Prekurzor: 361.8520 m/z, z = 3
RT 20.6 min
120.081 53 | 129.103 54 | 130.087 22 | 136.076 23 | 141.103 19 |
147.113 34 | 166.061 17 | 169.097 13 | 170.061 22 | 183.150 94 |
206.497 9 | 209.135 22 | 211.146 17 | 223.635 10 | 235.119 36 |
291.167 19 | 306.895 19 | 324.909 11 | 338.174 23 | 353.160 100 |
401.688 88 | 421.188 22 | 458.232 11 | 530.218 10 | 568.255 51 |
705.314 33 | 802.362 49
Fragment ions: 147.11 y1, 421.19 y3, 568.26 y4, 705.31 y5, 353.16 y5 2+, 802.36 y6, 401.69 y6 2+, 458.23 y7 2+, 338.17 y8 3+, 169.10 b2, 129.10 y1-H2O, 130.09 y1-NH3, 141.10 a2, 183.15 int(PL-CO), 211.15 int(PL), 235.12 int(PH), 120.08 imm(F)
Call: APLPHFNC[+57.0215]K
How sure: secure
Close rivals: none
Formula: C49H74N14O12S | Theoretical neutral mass: 1082.5331 Da | Intensity explained: 82% | Bonds covered: 7 of 8

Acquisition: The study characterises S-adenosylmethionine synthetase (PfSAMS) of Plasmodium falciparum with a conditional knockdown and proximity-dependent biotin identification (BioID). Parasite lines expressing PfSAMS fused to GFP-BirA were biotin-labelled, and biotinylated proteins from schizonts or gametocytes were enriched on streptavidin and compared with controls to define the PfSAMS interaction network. Conditions of this sample: organism: Plasmodium falciparum; strain: NF54; extract: streptavidin pull-down of biotinylated proteins; method: nanoLC-MS/MS Orbitrap Exploris 480 DDA positive mode. The proteins had been digested by trypsin. Tandem mass spectra were obtained by HCD.